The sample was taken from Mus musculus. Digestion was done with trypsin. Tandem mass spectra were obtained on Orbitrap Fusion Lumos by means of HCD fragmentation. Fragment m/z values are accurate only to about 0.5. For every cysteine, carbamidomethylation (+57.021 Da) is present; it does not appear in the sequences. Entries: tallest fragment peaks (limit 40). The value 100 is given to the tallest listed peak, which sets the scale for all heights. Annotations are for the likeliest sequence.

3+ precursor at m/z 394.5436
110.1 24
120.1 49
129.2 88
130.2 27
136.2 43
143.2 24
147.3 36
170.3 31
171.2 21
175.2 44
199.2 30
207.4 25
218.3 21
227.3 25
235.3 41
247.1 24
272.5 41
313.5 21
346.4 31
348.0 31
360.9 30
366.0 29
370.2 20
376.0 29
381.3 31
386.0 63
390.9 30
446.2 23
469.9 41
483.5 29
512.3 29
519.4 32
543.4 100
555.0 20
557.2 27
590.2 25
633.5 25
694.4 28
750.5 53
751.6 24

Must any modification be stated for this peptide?
None to report.

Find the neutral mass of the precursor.
(m/z − 1.00728) × 3 = 1180.609 Da.

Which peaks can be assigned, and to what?
175.2	y1
272.5	y2
557.2	y4
694.4	y5
348.0	y5²⁺
313.5	b6²⁺
110.1	immonium H

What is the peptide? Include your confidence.
KNTSGHREPR
Confidence: confident

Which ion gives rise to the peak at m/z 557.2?
m/z 557.2 corresponds to y4, i.e. the last 4 residues (REPR), charge 1+.

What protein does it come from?
MARVEL domain-containing protein 3 (Marveld3, Q9D956), residues 2 to 11.